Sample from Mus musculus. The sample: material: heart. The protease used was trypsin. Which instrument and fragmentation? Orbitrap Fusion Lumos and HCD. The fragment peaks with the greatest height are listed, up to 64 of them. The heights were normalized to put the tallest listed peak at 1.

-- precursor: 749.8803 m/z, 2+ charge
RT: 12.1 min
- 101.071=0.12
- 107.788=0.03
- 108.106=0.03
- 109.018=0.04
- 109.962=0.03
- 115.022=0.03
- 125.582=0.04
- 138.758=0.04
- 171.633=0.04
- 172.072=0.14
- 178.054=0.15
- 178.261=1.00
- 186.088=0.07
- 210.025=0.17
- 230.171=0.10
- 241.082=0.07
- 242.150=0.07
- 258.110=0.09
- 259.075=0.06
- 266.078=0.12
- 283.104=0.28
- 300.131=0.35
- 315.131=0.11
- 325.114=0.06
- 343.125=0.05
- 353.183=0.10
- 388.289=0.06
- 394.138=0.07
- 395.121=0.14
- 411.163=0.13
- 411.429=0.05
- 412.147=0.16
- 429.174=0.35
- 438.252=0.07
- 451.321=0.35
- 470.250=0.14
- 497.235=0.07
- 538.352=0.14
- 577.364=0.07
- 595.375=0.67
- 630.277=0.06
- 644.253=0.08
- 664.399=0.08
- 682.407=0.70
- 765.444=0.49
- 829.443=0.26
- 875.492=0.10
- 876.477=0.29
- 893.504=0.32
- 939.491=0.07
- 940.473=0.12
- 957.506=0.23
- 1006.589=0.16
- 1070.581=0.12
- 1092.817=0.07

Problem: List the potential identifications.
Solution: NGQEIQM[Oxidation]SGSK[TMTpro] (confidence 0.99)

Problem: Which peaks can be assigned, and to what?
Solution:
101.071	imm. Q
172.072	b2
186.088	int(GQ)
242.150	int(IQ)
258.110	int(QE)
283.104	b3-NH3
300.131	b3
315.131	int(GQE)
411.163	b4-H2O
412.147	b4-NH3
429.174	b4
451.321	y1
470.250	y6-H2O²⁺
538.352	y2
577.364	y3-H2O
595.375	y3
664.399	y4-H2O
682.407	y4
765.444	y5-CH4SO
829.443	y5
893.504	y6-CH4SO
939.491	y6-H2O
940.473	y6-NH3
957.506	y6
1006.589	y7-CH4SO
1070.581	y7

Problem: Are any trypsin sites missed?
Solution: No missed sites.

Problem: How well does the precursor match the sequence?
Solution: theoretical_mz=749.8782; error=+2.8 ppm.